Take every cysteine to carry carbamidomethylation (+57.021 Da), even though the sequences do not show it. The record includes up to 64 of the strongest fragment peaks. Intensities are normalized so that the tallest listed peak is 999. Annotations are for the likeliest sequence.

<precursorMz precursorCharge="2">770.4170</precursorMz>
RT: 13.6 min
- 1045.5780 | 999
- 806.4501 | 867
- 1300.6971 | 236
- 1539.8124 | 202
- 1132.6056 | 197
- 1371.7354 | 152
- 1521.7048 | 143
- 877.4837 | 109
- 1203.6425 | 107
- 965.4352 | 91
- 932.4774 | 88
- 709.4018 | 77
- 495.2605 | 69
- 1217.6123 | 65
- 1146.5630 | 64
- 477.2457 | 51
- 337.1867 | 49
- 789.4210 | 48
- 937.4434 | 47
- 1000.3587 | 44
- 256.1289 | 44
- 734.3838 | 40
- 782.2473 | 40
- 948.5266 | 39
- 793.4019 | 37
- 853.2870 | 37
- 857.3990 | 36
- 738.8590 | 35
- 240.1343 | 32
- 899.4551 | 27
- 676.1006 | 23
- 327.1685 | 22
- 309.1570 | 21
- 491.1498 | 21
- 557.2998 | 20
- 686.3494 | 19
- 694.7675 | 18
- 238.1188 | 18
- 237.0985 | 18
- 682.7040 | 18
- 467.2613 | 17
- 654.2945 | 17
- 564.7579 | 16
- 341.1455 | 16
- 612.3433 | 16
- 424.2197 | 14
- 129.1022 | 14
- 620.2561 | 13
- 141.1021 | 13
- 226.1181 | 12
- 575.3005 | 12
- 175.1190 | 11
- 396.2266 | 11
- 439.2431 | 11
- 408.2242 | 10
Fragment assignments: 175.1190 [y1]; 612.3433 [y6]; 709.4018 [y7]; 806.4501 [y8]; 877.4837 [y9]; 439.2431 [y9++]; 948.5266 [y10]; 1045.5780 [y11]; 1132.6056 [y12]; 1203.6425 [y13]; 1300.6971 [y14]; 1371.7354 [y15]; 240.1343 [b3]; 337.1867 [b4]; 408.2242 [b5]; 495.2605 [b6]; 734.3838 [b9]; 789.4210 [y8-NH3]; 477.2457 [b6-H2O]; 141.1021 [a2]; 467.2613 [a6]; 238.1188 [internal PAS-H2O]; 256.1289 [internal PAS]; 327.1685 [internal APAS]; 424.2197 [internal PAPAS]
Proposed sequence: APAPASPAAPPPSGPVR, 0.99
Chemical formula: C69H110N20O20
Monoisotopic mass: 1538.8205 Da
Explained intensity: 73%
Bond coverage: 11 of 16
Protein match: WH1 domain-containing protein (CHLRE_07g339250v5, A0A2K3DKF3)
Location: 322-338
Neutral mass: 1538.819 Da
Order not shown by the fragments: A1-P2, P12-V16

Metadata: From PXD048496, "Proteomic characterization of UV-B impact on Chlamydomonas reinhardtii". Sample species: Chlamydomonas reinhardtii. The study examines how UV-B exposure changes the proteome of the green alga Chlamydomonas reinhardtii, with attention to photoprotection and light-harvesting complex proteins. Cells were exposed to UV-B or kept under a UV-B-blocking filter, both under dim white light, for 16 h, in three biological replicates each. The digest was prepared with trypsin. MS used: Q Exactive HF.